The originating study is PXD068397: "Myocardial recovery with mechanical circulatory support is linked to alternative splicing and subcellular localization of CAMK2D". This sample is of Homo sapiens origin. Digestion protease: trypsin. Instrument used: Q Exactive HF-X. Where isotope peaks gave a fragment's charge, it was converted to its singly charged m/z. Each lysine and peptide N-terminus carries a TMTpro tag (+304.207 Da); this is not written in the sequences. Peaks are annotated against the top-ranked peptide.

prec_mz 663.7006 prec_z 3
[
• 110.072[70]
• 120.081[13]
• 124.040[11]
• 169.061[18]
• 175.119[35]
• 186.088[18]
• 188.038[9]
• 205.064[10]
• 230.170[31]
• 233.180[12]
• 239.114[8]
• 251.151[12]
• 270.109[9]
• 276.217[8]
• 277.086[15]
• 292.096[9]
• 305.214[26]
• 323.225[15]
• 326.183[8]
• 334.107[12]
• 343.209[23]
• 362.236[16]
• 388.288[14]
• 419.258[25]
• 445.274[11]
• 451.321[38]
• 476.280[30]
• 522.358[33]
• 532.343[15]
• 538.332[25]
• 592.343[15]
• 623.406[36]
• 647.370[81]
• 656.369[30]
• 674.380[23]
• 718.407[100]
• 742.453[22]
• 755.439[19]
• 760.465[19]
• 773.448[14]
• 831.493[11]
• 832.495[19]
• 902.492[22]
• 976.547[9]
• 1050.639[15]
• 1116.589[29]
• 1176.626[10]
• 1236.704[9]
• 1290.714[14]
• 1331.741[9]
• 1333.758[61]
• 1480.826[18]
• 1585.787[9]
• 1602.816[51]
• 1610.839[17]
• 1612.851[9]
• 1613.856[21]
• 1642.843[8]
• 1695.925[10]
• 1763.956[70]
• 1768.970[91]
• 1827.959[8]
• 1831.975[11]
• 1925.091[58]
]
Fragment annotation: 175.119 y1; 343.209 y3; 1050.639 y6; 1236.704 y8; 1333.758 y9; 1480.826 y10; 362.236 b1; 326.183 y3-NH3; 1610.839 y11-NH3; 445.274 b2-CH4SO; 592.343 b3-CH4SO; 120.081 imm(F); 305.214 tag ion
Candidate: GM[+15.9949]FPGEQFKPAR
ID confidence: strong, 90%
Mods: oxidation on M2
Chemical formula: C78[13C]14H143N19[15N]4O23S
Calculated monoisotopic mass: 1988.0799 Da
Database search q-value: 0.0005
Source protein: 1-acyl-sn-glycerol-3-phosphate acyltransferase gamma (AGPAT3, Q9NRZ7)
Residues: 292-303
Neutral mass: 1988.080 Da
Order taken from the database: G5-E6, Q7-K9, P10-A11